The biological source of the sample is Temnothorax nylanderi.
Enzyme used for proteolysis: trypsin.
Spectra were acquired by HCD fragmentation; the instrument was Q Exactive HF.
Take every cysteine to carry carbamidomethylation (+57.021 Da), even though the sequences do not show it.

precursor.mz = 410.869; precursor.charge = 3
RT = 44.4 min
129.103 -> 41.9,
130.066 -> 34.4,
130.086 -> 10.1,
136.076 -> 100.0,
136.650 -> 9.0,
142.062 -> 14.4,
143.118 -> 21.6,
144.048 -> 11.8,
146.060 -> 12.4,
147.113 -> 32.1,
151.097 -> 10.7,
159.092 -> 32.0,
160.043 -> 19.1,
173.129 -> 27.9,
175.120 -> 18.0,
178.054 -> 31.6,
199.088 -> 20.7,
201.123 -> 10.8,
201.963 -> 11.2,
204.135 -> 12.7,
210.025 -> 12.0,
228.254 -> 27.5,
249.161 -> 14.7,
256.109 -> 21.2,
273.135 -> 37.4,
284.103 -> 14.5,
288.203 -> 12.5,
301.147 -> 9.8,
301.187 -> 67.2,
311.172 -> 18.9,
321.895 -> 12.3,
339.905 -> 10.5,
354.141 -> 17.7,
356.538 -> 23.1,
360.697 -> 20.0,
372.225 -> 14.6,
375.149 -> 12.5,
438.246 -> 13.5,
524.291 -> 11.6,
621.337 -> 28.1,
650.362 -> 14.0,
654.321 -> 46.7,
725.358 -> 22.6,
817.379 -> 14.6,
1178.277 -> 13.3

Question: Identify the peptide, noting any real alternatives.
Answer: NWIYSEHPGK - 99%

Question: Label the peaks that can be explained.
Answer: 147.11 = y1 +K | 204.14 = y2 +G | 301.19 = y3 +P | 151.10 = y3 2+ | 438.25 = y4 +H | 654.32 = y6 +SE | 817.38 = y7 +Y | 129.10 = y1-H2O | 130.09 = y1-NH3 | 284.10 = b2-NH3 | 273.14 = a2 | 354.14 = internal SEH | 136.08 = immonium Y | 159.09 = immonium W

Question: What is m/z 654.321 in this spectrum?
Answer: At m/z 654.321 the ion is y6, which denotes the last 6 residues (SEHPGK), charge 1+.

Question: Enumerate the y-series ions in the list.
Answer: y1, y2, y3, y4, y6 and y7.